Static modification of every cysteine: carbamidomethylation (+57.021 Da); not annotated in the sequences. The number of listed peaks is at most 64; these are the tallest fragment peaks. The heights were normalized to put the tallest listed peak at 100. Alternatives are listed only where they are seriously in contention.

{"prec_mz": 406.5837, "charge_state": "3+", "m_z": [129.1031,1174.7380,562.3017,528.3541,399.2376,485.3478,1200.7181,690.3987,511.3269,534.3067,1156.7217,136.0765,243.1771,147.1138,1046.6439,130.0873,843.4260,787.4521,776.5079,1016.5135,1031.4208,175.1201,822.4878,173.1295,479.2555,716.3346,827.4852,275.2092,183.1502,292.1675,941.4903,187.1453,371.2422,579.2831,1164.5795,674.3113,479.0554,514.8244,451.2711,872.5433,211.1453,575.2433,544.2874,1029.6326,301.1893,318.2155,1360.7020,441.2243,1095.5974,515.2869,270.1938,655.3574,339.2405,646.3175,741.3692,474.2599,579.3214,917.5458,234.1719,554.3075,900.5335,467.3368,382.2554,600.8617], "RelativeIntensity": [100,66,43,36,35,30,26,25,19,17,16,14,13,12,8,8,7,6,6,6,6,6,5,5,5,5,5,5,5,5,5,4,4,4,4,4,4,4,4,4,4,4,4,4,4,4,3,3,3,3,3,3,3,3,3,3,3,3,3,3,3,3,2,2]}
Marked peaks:
147.11,y_1
318.22,y_2
528.35,y_4
270.19,b_2
399.24,b_3
562.30,b_4
690.40,b_5
787.45,b_6
900.53,b_7
129.10,y_1-18
130.09,y_1-17
301.19,y_2-17
511.33,y_4-17
544.29,b_4-18
371.24,a_3
534.31,a_4
872.54,a_7
339.24,int. KPI
136.08,imm(Y)
Likeliest peptide: RLEYKPIK(carb)K
How sure: 0.90
Mods: carbamylation on K8; Monoisotopic mass: 1216.7292 Da; Error: +0.1 ppm; Explained intensity: 52%; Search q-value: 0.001; Source protein: Pyruvate carboxylase, mitochondrial (PC, P11498); Position in protein: 31-39; Neutral mass: 1216.729 Da; Order not fixed by the main ion series: R1-L2

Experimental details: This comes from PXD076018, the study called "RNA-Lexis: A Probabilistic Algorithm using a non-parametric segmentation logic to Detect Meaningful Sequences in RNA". Derived from Homo sapiens. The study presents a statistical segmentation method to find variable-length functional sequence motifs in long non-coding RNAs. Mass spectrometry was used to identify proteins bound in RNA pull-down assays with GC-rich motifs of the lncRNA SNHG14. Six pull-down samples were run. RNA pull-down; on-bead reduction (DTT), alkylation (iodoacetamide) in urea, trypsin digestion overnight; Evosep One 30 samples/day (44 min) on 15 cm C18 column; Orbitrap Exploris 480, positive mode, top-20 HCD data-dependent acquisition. Digestion: trypsin. MS used: Orbitrap Exploris 480. Where isotope peaks gave a fragment's charge, it was converted to its singly charged m/z.